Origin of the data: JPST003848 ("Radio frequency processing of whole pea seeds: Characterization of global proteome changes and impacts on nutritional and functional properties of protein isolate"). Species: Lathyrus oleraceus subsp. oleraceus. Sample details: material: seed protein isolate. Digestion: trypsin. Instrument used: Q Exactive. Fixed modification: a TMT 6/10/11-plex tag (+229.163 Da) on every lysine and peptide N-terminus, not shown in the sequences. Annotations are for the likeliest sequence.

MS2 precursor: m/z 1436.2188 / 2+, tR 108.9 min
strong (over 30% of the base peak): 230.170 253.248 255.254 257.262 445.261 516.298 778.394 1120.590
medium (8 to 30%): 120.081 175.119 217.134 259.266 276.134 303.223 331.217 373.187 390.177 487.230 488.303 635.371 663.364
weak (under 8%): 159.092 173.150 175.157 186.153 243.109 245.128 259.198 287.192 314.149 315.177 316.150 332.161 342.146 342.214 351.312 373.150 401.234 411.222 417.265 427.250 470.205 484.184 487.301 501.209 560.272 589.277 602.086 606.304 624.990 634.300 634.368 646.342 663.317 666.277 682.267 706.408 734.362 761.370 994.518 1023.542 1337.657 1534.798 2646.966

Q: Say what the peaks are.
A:
| m/z | ion |
|---|---|
| 1120.590 | y9 |
| 778.394 | b5 |
| 230.170 | whole tag |
| 445.261 | b2 |
| 516.298 | b3 |
| 488.303 | a3 |
| 331.217 | b1 |
| 635.371 | a4 |
| 663.364 | b4 |
| 217.134 | PF-28 internal |
| 303.223 | a1 |
| 373.187 | PFQ internal |
| 175.119 | y1 |
| 276.134 | FQ internal |
| 487.230 | PFQN internal |
| 120.081 | immonium F |
| 390.177 | FQN internal |
| 245.128 | PF internal |
| 417.265 | a2 |
| 634.300 | PFQNF internal |
| 1337.657 | b10 |
| 560.272 | PFSLD internal |
| 634.368 | y5 |
| 159.092 | immonium W |
| 1023.542 | y8 |
| 427.250 | b2-18 |
| 487.301 | y4 |
| 316.150 | SLD internal |
| 761.370 | b5-17 |
| 342.214 | y3-17 |
| 646.342 | b4-17 |
| 314.149 | PFS-18 internal |
| 332.161 | PFS internal |
| 243.109 | QN internal |

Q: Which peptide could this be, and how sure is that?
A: TNAFDPFSLDLWDPFQNFQLAR
Confidence: 99%